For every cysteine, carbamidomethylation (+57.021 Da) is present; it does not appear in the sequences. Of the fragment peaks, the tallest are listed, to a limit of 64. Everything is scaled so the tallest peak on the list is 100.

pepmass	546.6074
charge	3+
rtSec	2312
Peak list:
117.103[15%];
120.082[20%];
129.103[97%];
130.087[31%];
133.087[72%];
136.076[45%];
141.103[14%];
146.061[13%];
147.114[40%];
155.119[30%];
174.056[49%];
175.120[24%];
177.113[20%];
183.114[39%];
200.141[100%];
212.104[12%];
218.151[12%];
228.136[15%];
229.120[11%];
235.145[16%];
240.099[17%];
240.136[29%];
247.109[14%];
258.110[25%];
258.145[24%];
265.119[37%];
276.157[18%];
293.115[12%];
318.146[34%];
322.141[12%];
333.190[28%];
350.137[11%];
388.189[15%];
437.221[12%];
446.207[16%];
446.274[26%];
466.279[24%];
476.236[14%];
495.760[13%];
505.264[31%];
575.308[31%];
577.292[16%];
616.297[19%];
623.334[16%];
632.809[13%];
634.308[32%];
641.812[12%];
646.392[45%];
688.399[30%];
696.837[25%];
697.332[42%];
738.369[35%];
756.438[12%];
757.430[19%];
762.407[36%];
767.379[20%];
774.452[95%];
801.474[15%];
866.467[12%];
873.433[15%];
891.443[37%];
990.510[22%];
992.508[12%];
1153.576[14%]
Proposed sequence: NLQEYVEKETQEK - 0.99
PTMs: none | Chemical formula: C70H112N18O27 | Precursor error: +3.6 ppm | Explained intensity: 41% | Source protein: Microtubule-associated tumor suppressor candidate 2 (MTUS2, Q5JR59) | Protein's organism: Homo sapiens | Neutral mass: 1636.800 Da | Order not shown by the fragments: N1-L2, T10-Q11
Fragment matches: 129.103 = y1-H2O; 130.087 = y1-NH3; 136.076 = immonium Y; 147.114 = y1; 200.141 = a2; 228.136 = b2; 258.145 = y2-H2O; 276.157 = y2; 437.221 = y7-H2O²⁺; 495.760 = y8²⁺; 505.264 = y4; 577.292 = y9²⁺; 616.297 = y5-H2O; 632.809 = y10-H2O²⁺; 634.308 = y5; 641.812 = y10²⁺; 696.837 = y11-H2O²⁺; 697.332 = y11-NH3²⁺; 762.407 = y6; 873.433 = y7-H2O; 891.443 = y7; 990.510 = y8; 1153.576 = y9

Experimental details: Origin (species): Homo sapiens. The experiment used HCD for fragmentation.